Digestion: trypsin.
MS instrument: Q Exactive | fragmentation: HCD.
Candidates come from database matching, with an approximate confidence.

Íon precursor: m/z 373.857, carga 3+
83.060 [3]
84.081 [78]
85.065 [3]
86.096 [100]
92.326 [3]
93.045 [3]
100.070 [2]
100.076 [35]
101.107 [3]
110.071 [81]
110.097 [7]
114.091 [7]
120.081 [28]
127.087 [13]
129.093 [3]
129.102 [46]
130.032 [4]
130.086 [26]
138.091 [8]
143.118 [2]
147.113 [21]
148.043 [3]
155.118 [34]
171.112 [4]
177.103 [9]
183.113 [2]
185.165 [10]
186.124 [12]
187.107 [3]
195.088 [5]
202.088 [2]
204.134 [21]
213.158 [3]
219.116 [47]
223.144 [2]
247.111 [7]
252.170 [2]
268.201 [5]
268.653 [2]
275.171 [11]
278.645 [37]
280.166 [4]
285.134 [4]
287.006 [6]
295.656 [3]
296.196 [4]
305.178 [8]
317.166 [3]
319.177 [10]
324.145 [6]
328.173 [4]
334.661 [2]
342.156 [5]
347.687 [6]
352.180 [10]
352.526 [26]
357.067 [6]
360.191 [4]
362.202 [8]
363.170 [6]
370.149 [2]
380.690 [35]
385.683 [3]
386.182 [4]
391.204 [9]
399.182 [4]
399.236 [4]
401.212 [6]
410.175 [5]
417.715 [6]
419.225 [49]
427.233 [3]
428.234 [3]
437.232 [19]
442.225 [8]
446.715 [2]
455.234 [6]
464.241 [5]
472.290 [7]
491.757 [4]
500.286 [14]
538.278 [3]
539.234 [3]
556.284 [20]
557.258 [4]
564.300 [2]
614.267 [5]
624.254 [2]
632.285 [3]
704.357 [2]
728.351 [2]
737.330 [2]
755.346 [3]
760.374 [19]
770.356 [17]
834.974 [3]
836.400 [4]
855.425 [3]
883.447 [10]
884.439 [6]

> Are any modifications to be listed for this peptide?
Yep: oxidation on M1.

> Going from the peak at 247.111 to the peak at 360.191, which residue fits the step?
Gap 113.080: leucine or isoleucine (L/I), residue mass 113.084.

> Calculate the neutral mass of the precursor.
The neutral mass is 1118.549 Da, from (m/z − 1.00728) × 3.

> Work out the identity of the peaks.
86.096 -> imm. L/I | 110.071 -> imm. H | 84.081 -> imm. K-NH3 | 419.225 -> y5 | 219.116 -> a2 | 129.102 -> y1-H2O | 278.645 -> y6^2+ | 380.690 -> y8^2+ | 120.081 -> imm. F | 130.086 -> y1-NH3 | 352.526 -> p-CH4SO^3+ | 147.113 -> y1 | 204.134 -> y2 | 556.284 -> y6 | 437.232 -> y9^2+ | 760.374 -> y8 | 500.286 -> b5-CH4SO | 186.124 -> y2-H2O | 275.171 -> y3 | 352.180 -> y7^2+ | 185.165 -> int VI-CO | 138.091 -> y3^2+ | 362.202 -> y4 | 247.111 -> b2 | 401.212 -> y5-H2O | 342.156 -> int GFH | 195.088 -> int HG | 171.112 -> int IG | 285.134 -> int FH | 360.191 -> b3 | 296.196 -> b3-CH4SO | 213.158 -> int VI | 538.278 -> y6-H2O | 187.107 -> y2-NH3 | 101.107 -> imm. K | 183.113 -> b2-CH4SO | 143.118 -> int IG-CO

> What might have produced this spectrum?
- M[+15.9949]VIGFHGSAGK, 99%

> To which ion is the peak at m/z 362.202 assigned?
The signal at m/z 362.202 is annotated y4: the last 4 residues (SAGK), charge 1+.